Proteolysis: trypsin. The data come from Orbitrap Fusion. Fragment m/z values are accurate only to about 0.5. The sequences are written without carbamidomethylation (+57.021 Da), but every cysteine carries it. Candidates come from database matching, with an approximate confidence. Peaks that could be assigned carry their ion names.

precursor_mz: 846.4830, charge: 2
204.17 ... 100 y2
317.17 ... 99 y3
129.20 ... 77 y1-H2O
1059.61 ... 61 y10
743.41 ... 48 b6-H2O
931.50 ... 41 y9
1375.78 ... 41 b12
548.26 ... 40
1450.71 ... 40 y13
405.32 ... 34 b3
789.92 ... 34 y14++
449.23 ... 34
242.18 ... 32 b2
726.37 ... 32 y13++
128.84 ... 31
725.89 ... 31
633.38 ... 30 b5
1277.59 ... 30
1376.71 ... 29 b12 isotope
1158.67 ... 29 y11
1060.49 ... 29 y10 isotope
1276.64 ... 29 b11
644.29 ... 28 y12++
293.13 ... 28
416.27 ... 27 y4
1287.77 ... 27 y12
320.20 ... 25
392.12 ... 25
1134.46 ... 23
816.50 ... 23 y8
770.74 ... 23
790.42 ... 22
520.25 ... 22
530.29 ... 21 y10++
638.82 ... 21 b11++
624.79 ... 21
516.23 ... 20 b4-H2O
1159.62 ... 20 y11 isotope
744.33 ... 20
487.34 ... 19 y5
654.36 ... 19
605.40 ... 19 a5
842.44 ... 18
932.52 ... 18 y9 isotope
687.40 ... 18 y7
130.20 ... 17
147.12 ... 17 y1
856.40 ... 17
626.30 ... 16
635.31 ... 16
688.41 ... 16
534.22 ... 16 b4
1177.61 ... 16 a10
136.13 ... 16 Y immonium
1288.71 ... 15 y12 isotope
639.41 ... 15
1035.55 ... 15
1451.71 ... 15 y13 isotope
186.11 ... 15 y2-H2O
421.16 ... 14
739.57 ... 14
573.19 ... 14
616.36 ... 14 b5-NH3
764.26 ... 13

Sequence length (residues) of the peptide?
It has 15 residues.

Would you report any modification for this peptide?
The answer is no.

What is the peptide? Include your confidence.
IKYEVKDESLAVLGK
Certainty: very strong, 99%
Other candidates: n/a

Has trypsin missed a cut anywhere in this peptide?
Yes, 2; the enzyme did not cut after K2 and K6.

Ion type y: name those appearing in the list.
y1, y2, y3, y4, y5, y7, y8, y9, y10, y11, y12, y13 and y14.